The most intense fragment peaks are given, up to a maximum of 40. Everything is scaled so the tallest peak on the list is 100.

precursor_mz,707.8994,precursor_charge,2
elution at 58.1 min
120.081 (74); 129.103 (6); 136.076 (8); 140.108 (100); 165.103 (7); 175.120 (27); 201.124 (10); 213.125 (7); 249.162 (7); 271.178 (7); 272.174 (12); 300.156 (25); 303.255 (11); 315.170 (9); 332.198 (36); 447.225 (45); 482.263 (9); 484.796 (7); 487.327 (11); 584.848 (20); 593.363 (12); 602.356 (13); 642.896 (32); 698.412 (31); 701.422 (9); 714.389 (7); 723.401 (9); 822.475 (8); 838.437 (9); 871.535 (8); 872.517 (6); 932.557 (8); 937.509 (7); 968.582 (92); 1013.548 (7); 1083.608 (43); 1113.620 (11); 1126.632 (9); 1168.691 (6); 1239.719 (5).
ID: FK[Propionyl]DPGLVDQLVK
Match probability: 0.90
Theoretical neutral mass: 1413.7868 Da | Backbone bonds with an ion: 6 of 11 | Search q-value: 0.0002 | Protein match: Serine--tRNA ligase, cytoplasmic (SARS1, P49591) | Protein positions: 27-38 | Precursor neutral mass: 1413.784 Da | Residues the ladder does not order: F1-K2, G5-L6, Q9-K12
Annotated peaks: 120.081: imm F, 129.103: y1-18, 300.156: internal K[Propionyl]D, 315.170: b2-17, 332.198: b2, 447.225: b3, 482.263: internal PGLVD, 484.796: y9^2, 487.327: y4, 602.356: y5, 701.422: y6, 714.389: b6, 871.535: y8, 968.582: y9, 1083.608: y10

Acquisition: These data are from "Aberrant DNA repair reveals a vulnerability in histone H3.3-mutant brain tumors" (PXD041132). Biological source: Homo sapiens. Enzyme used for proteolysis: trypsin. Acquisition: HCD on Q Exactive HF.